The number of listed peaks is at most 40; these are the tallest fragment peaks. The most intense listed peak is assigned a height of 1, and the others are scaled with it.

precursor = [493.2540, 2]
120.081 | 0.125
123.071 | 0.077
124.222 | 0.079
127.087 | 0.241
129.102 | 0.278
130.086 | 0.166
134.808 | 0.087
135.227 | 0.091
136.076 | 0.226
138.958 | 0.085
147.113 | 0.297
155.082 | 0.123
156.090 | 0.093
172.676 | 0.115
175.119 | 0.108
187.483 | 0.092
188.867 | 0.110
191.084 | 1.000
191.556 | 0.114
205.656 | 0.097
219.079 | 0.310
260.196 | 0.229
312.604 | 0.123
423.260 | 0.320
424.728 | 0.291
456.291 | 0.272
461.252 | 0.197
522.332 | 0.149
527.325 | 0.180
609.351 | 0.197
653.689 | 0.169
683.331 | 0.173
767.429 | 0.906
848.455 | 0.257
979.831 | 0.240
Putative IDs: {"M[+15.9949]AGTSVYLK": "very strong"}
PTMs: oxidation on M1; Chemical formula: C43H72N10O14S; Theoretical neutral mass: 984.4950 Da; Precursor mass error: -1.6 ppm; Neutral mass: 984.493 Da
Annotated peaks: y1 147.113 | y2 260.196 | y3 423.260 | y4 522.332 | y7 767.429 | b2 219.079 | y1-H2O 129.102 | y1-NH3 130.086 | b2-CH4SO 155.082 | a2 191.084 | precursor-CH4SO^2+ 461.252 | imm. Y 136.076

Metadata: The origin of the sample is Homo sapiens. Digest: trypsin. Acquired with HCD fragmentation.